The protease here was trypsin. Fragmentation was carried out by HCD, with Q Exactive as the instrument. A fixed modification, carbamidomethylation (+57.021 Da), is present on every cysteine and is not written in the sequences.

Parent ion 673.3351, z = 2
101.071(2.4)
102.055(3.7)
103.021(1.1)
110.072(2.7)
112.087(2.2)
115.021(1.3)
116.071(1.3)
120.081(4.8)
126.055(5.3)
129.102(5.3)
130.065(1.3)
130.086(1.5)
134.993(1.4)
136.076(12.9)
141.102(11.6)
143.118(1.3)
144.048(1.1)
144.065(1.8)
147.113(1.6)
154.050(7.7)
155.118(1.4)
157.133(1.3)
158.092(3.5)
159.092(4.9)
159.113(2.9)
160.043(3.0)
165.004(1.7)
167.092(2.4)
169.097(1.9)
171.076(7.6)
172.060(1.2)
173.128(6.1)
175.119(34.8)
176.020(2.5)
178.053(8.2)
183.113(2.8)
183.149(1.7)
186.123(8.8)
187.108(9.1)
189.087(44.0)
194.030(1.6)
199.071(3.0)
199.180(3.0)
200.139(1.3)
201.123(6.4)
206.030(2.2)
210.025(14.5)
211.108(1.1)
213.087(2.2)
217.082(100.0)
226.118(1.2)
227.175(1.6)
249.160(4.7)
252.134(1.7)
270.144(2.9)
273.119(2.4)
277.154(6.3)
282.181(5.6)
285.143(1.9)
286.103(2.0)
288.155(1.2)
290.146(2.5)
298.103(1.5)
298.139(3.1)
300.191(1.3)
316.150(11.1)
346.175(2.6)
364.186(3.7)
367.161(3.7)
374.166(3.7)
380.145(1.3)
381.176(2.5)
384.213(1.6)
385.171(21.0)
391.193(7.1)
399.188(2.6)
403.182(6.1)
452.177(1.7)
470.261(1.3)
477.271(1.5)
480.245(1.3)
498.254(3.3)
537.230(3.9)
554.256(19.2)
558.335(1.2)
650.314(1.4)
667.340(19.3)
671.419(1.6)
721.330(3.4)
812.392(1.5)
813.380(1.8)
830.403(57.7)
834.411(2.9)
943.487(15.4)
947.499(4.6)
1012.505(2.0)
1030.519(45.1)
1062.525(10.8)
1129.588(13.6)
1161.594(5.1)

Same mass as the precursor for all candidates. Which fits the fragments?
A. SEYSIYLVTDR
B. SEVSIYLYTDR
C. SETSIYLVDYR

B = SEVSIYLYTDR.

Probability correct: 99%
Annotation:
imm(E)	102.055
imm(R-NH3)	112.087
imm(Y)	136.076
y1-NH3+	158.092
internal VS-CO	159.113
internal VS-H2O	169.097
internal SI-CO	173.128
y1+	175.119
internal SI-H2O	183.113
internal VS	187.108
a2+	189.087
b2-H2O+	199.071
internal SI	201.123
b2+	217.082
internal IY-CO	249.160
y2-NH3+	273.119
internal IY	277.154
internal VSI-H2O	282.181
a3+	288.155
y2+	290.146
b3-H2O+	298.139
internal VSI	300.191
b3+	316.150
internal SIY-H2O	346.175
internal SIY	364.186
y3-NH3+	374.166
internal YTD	380.145
b4-H2O+	385.171
y3+	391.193
b4+	403.182
internal SIYL	477.271
b5-H2O+	498.254
y4-NH3+	537.230
y4+	554.256
y5-NH3+	650.314
y5+	667.340
y6-H2O+	812.392
y6-NH3+	813.380
y6+	830.403
y7+	943.487
y8-H2O+	1012.505
y8+	1030.519
y9+	1129.588